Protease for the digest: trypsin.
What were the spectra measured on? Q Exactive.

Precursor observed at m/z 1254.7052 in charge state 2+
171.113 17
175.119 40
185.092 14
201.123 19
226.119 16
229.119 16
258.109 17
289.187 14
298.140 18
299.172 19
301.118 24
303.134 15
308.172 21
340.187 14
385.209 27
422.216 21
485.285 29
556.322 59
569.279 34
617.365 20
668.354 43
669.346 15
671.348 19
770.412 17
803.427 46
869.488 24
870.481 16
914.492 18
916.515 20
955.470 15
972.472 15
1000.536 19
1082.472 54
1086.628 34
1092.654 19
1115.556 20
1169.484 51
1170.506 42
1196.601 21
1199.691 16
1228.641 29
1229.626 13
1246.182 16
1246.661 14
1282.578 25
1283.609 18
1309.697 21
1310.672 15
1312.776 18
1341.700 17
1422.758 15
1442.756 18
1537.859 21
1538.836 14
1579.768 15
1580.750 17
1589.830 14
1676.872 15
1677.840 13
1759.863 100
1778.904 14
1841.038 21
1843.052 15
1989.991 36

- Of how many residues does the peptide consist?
  A total of 25 residues.

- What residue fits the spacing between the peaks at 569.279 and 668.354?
  Observed 99.075, residue mass 99.068, matched to valine (V).

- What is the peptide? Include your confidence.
  1. LGHNFVGTEQILLGLIGEGTGIAAK (confidence 0.99)

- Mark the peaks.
  b2	171.11
y2-NH3	201.12
y3	289.19
b3	308.17
b4	422.22
b5	569.28
y7	617.37
b6	668.35
y9	803.43
y10	916.52
b9	955.47
y12	1086.63
b11	1196.60
y13	1199.69
prec-NH3^2	1246.18
b12	1309.70
y14	1312.78
b13	1422.76
y19	1841.04

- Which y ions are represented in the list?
  y3, y7, y9, y10, y12, y13, y14 and y19.

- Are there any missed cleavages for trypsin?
  There are none.

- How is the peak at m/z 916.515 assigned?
  The ion y10 gives the peak at m/z 916.515; it corresponds to the last 10 residues (IGEGTGIAAK), charge 1+.

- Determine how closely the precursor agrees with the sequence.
  The m/z should be 1254.6947 in theory, so the error is +8.4 ppm.